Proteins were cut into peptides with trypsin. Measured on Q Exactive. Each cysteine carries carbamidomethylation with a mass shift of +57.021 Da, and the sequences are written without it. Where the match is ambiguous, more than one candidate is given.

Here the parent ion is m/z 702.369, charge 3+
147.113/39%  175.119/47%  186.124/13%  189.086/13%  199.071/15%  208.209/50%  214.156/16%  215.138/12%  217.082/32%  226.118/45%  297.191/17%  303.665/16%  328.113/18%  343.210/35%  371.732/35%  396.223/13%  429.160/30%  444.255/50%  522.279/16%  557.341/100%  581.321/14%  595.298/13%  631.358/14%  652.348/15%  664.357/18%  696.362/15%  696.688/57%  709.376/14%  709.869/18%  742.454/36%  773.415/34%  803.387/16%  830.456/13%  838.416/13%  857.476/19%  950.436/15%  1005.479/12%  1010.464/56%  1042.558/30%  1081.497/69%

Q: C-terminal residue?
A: R, that is, arginine.

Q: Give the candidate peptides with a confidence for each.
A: DTETLKDFIGENGKITPAR
Est. probability: 99%

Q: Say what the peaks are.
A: 557.34 y5; 696.69 p-NH3³⁺; 444.26 y4; 175.12 y1; 742.45 y7; 371.73 y7²⁺; 343.21 y3; 773.42 y14²⁺; 217.08 b2; 429.16 b4-H2O; 1042.56 y10; 328.11 b3-H2O; 803.39 b7; 950.44 b8; 696.36 p-H2O³⁺; 199.07 b2-H2O; 709.38 y13²⁺; 189.09 a2; 186.12 int GK; 215.14 int TL

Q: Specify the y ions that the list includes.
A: y1, y3, y4, y5, y7, y10, y13 and y14.

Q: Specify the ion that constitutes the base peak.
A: That peak, m/z 557.341, is y5: the last 5 residues (ITPAR), charge 1+.